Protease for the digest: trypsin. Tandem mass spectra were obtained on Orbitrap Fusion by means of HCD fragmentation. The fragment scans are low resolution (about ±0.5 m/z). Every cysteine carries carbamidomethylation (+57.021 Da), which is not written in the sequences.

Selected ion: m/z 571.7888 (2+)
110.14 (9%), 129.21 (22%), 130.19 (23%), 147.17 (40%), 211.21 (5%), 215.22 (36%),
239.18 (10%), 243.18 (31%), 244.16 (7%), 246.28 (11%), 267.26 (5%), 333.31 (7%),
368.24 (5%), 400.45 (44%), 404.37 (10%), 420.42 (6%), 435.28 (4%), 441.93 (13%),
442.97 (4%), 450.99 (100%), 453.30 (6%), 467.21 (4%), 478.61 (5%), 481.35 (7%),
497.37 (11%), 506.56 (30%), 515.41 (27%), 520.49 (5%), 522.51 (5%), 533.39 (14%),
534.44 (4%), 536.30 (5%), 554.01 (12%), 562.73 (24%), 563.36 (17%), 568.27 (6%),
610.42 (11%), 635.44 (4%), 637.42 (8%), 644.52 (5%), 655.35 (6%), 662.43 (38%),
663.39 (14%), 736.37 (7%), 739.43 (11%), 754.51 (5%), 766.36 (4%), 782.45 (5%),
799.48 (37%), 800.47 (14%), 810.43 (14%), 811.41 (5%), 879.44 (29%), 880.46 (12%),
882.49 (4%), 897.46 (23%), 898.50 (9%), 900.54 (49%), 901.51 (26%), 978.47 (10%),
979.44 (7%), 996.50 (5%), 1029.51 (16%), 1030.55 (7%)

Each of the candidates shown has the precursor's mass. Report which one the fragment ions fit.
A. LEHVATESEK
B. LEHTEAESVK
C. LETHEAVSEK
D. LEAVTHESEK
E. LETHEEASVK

Selected: E, LETHEEASVK. Count of matched b and y ions: 7 for A, 16 for B, 14 for C, 7 for D and 20 for E.

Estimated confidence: 0.99
Fragment assignments:
110.14 immonium H
129.21 y1-H2O
130.19 y1-NH3
147.17 y1
215.22 a2
243.18 b2
246.28 y2
267.26 y5++
333.31 y3
400.45 y7++
404.37 y4
441.93 y8-H2O++
450.99 y8++
453.30 a4
481.35 b4
515.41 y9++ or y5-H2O
533.39 y5
534.44 y5 iso1
562.73 precursor-H2O++
610.42 b5
644.52 y6-H2O
662.43 y6
663.39 y6 iso1
739.43 b6
799.48 y7
800.47 y7 iso1
810.43 b7
811.41 b7 iso1
879.44 b8-H2O
880.46 b8-H2O iso1
882.49 y8-H2O
897.46 b8
898.50 b8 iso1
900.54 y8
901.51 y8 iso1
978.47 b9-H2O
979.44 b9-H2O iso1
996.50 b9
1029.51 y9
1030.55 y9 iso1